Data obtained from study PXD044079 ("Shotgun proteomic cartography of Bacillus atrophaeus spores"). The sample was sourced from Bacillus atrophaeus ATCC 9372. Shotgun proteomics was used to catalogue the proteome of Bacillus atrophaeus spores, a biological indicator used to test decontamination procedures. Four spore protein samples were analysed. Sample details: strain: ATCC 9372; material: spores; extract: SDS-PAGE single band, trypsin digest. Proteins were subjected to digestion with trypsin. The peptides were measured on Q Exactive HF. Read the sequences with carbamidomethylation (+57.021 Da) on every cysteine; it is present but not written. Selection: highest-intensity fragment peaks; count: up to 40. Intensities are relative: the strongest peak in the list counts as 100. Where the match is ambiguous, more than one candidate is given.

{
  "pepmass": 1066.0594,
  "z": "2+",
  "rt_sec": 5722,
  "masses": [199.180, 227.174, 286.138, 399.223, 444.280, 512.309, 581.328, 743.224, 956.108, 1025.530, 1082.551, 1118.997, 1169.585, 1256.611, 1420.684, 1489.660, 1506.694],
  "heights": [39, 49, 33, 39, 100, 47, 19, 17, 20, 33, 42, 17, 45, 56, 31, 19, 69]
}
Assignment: IILGDLSYSSGPNNQQPSIK
Posterior probability: 90%
Runners-up: n/a
Mods: none
Molecular formula: C93H151N25O32
Calculated mass: 2130.0957 Da
Mass error: +4.0 ppm
Species: Bacillus atrophaeus
Precursor neutral mass: 2130.104 Da
Order taken from the database: L3-D5, S7-Y8, P12-Q16, P17-K20
What each peak is: 199.180 [a2] | 227.174 [b2] | 286.138 [LGD internal] | 399.223 [ILGD internal] | 444.280 [y4] | 512.309 [b5] | 1025.530 [y9] | 1082.551 [y10] | 1169.585 [y11] | 1256.611 [y12] | 1506.694 [y14]